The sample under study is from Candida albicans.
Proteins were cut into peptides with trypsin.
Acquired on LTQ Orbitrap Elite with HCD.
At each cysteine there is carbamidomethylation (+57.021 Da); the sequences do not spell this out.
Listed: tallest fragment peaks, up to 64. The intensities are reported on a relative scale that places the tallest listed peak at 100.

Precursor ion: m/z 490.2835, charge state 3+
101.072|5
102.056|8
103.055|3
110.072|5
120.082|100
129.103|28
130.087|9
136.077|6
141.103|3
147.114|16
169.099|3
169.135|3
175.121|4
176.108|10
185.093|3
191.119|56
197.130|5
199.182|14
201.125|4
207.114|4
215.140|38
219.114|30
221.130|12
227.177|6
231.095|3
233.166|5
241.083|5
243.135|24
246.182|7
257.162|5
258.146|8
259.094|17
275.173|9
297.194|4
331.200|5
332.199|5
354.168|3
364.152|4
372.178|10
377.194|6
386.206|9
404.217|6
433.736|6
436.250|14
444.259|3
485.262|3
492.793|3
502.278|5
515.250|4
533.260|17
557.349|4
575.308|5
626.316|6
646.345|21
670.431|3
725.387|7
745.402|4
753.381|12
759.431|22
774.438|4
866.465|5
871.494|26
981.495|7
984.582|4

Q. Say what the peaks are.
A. 147.114 y1+ +K, 246.182 y2+ +V, 575.308 y5+ +AEE, 774.438 y7+ +AK, 871.494 y8+ +P, 436.250 y8++, 984.582 y9+ +L, 492.793 y9++, 243.135 b2+ +LE, 372.178 b3+ +E, 485.262 b4+ +I, 129.103 y1-H2O+, 130.087 y1-NH3+, 354.168 b3-H2O+, 215.140 a2+, 297.194 internal PAK, 626.316 internal PAKAEE, 102.056 E immonium

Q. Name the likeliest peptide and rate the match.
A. LEEILPAKAEEVK 0.98